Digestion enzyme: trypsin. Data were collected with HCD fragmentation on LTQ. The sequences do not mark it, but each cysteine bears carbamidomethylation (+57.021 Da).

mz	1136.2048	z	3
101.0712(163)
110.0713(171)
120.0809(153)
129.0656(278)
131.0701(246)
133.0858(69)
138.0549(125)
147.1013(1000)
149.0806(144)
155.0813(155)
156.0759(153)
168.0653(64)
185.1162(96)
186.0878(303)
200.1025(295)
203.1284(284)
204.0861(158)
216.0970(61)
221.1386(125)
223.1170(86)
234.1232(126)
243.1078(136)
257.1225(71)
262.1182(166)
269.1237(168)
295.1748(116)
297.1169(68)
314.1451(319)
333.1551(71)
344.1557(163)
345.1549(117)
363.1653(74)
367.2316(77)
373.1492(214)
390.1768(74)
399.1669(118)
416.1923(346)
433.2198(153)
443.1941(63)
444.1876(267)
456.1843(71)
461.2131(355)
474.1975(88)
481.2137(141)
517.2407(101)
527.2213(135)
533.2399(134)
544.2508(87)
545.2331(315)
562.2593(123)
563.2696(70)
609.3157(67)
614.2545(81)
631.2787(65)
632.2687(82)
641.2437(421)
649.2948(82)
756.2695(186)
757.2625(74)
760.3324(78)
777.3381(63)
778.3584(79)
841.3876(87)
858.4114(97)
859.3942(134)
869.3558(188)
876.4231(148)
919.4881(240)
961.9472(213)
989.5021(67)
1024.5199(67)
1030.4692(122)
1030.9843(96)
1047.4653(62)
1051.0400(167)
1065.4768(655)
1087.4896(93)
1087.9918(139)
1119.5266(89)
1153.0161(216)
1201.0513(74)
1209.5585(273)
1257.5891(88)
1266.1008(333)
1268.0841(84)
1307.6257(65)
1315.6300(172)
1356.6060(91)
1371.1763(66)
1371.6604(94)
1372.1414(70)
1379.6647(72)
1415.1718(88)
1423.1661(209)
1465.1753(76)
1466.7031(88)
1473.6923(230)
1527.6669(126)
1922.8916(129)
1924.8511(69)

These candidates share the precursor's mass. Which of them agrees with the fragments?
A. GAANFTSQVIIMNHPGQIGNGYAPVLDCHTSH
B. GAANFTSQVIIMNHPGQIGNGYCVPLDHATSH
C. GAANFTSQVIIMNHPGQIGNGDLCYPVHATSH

A
Matched b and y ions: 31 for A, 25 for B and 25 for C.

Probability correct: 0.99
Peaks accounted for:
ion	m/z
a2	101.0712
imm. H	110.0713
imm. F	120.0809
b2	129.0656
int PG	155.0813
y1	156.0759
int AN	186.0878
b3	200.1025
int SQ	216.0970
int NF-CO	234.1232
y2	243.1078
int AAN	257.1225
int NF	262.1182
b4-NH3	297.1169
b4	314.1451
int ANF	333.1551
y3	344.1557
int NFT-H2O	345.1549
int NFT	363.1653
a5	433.2198
b5-NH3	444.1876
b5	461.2131
y4	481.2137
y9++	533.2399
b6-H2O	544.2508
b6-NH3	545.2331
b6	562.2593
b7-H2O	631.2787
b7-NH3	632.2687
y5	641.2437
b7	649.2948
y6	756.2695
b8-NH3	760.3324
b8	777.3381
b9-H2O	858.4114
b9-NH3	859.3942
y7	869.3558
b9	876.4231
y18++	961.9472
b10	989.5021
y19++	1030.4692
y9-H2O	1047.4653
y9	1065.4768
y20++	1087.4896
y20++ isotope	1087.9918
y21++	1153.0161
y22-NH3++	1201.0513
y22++	1209.5585
y23-NH3++	1257.5891
y23++	1266.1008
y24++	1315.6300
y12	1356.6060
y25++	1379.6647
y26++	1423.1661
y27-NH3++	1465.1753
b14-H2O	1466.7031
y27++	1473.6923
y14	1527.6669
y18	1922.8916